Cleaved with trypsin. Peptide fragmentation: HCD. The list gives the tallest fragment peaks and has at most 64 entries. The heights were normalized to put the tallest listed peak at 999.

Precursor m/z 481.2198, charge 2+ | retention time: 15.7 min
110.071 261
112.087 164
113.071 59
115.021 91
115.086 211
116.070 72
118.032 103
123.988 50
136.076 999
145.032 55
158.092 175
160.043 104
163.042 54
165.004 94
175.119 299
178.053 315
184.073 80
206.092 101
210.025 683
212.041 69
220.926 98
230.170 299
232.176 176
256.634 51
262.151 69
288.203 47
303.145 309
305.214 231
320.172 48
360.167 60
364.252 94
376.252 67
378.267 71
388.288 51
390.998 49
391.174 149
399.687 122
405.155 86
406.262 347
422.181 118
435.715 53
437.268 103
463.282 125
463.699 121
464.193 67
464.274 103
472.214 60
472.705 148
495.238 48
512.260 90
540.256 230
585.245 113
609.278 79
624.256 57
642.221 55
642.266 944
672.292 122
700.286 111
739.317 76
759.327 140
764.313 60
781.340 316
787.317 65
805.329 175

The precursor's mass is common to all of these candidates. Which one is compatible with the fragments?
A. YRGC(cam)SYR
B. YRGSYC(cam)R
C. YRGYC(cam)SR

Choice C (YRGYC(cam)SR). The number of matched b and y ions is 7 for A, 6 for B and 10 for C.

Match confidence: almost certain, 99%
Peak labels: {"112.087": "immonium R-17", "136.076": "immonium Y", "158.092": "y1-17", "175.119": "y1", "262.151": "y2", "303.145": "b2-17", "320.172": "b2", "360.167": "b3-17", "391.174": "y6-17^2+", "399.687": "y6^2+", "405.155": "y3-17", "422.181": "y3", "472.214": "precursor-18^2+", "472.705": "precursor-17^2+", "512.260": "a4", "540.256": "b4", "585.245": "y4", "624.256": "y5-18", "642.266": "y5", "672.292": "a5", "700.286": "b5", "759.327": "a6", "781.340": "y6-17", "787.317": "b6"}